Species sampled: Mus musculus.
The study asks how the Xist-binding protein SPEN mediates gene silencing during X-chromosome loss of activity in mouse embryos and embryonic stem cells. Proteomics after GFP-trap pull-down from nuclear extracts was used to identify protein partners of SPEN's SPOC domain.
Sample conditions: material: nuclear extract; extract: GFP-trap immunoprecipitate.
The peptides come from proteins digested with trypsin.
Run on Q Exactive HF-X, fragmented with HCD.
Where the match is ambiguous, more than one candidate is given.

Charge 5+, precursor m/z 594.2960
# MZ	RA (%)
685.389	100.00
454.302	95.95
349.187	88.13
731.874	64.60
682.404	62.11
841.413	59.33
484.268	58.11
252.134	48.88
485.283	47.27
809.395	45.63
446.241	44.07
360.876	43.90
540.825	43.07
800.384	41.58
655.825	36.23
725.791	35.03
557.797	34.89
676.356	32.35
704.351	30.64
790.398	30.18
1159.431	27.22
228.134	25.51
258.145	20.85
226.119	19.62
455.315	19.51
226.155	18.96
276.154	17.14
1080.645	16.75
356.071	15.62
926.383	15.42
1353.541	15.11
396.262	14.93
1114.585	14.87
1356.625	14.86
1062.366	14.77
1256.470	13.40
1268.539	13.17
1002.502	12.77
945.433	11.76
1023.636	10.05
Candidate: GPPPPPGDENREMDDPSVGPKIPQALEK
Probability: 0.90
Precursor mass error: -0.3 ppm | Bonds covered: 7 of 27 | Measured neutral mass: 2966.444 Da | Residues whose order the peaks leave open: G1-P3, P6-D15, P16-V18, G19-I22, P23-L26, E27-K28
Explained peaks: [(685.39, "y6"), (349.19, "b4"), (682.40, "y13++"), (841.41, "y23+++"), (252.13, "b3"), (446.24, "b5"), (540.83, "y10++"), (258.15, "y2-H2O"), (276.15, "y2"), (1080.65, "y10"), (396.26, "int GPKI")]